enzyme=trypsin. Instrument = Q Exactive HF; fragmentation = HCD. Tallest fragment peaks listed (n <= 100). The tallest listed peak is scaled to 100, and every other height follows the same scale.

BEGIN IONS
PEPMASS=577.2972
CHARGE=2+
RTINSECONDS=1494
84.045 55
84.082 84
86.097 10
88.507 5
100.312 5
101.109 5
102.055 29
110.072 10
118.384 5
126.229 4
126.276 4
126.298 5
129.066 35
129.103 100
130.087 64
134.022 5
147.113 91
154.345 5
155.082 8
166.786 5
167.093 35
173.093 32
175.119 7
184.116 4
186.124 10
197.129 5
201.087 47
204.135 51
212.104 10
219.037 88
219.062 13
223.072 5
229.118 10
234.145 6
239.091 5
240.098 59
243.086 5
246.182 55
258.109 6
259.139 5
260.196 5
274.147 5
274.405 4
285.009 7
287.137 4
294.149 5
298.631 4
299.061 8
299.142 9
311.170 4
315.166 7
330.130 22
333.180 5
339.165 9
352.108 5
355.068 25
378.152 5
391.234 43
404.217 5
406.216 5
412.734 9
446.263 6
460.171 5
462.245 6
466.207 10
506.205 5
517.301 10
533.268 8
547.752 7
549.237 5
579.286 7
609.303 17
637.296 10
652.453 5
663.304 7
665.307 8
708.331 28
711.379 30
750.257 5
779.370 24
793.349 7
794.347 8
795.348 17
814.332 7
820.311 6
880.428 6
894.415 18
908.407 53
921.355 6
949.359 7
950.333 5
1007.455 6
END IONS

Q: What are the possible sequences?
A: AEELH[Carbamidomethyl]AAEVK
Reliability: fairly high
Could also be: none close

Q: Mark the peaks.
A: {"84.045": "immonium E-H2O", "84.082": "immonium K-NH3", "86.097": "immonium L/I", "101.109": "immonium K", "102.055": "immonium E", "110.072": "immonium H", "129.103": "y1-H2O", "130.087": "y1-NH3", "147.113": "y1", "173.093": "a2", "201.087": "b2", "246.182": "y2", "330.130": "b3", "412.734": "y7++", "446.263": "y4", "466.207": "int H[Carbamidomethyl]AAE", "517.301": "y5", "533.268": "y9-NH3++", "609.303": "a5", "637.296": "b5", "708.331": "b6", "711.379": "y6", "779.370": "b7", "908.407": "b8"}

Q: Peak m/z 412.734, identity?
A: The peak at m/z 412.734 is assigned to y7++, which represents the last 7 residues (LHAAEVK), charge 2+.

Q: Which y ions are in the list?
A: y1, y2, y4, y5, y6 and y7.

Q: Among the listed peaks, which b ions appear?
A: b2, b3, b5, b6, b7 and b8.

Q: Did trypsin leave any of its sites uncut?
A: It has none.